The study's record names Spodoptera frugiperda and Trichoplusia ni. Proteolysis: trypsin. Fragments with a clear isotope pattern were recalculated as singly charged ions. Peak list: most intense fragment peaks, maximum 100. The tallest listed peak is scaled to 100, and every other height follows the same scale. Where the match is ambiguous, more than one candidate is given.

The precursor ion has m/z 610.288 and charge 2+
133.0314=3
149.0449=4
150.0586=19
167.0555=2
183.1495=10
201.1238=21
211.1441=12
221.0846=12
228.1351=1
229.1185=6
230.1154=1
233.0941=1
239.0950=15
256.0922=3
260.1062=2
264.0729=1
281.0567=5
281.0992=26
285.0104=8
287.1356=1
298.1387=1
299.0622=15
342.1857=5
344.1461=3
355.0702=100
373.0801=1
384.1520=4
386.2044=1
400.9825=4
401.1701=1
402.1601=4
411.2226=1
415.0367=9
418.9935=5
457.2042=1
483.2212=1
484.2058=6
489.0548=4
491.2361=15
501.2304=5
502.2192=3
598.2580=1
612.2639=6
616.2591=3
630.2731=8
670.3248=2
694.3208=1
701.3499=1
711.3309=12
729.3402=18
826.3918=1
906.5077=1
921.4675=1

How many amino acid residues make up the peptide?
11 residues in total.

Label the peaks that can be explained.
150.0586  y1 +M
281.0992  y2 +M
491.2361  y4 +PI
229.1185  b2 +DI
344.1461  b3 +D
401.1701  b4 +G
502.2192  b5 +T
630.2731  b6 +Q
729.3402  b7 +V
826.3918  b8 +P
484.2058  b5-H2O
612.2639  b6-H2O
711.3309  b7-H2O
921.4675  b9-H2O
201.1238  a2
701.3499  a7
287.1356  internal GTQ
342.1857  internal PIM
386.2044  internal GTQV
402.1601  internal DGTQ

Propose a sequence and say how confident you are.
DIDGTQVPIMM
ID confidence: 0.99
Runners-up: none in contention

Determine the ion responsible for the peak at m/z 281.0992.
The peak at m/z 281.0992 is assigned to y2, which represents the last 2 residues (MM), charge 1+.

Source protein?
Translationally-controlled tumor protein homolog (LOC113493123, A0A7E5VEQ7, Trichoplusia ni), residues 151 to 161; it is shared, with other genes numbering 2.

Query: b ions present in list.
b2, b3, b4, b5, b6, b7 and b8.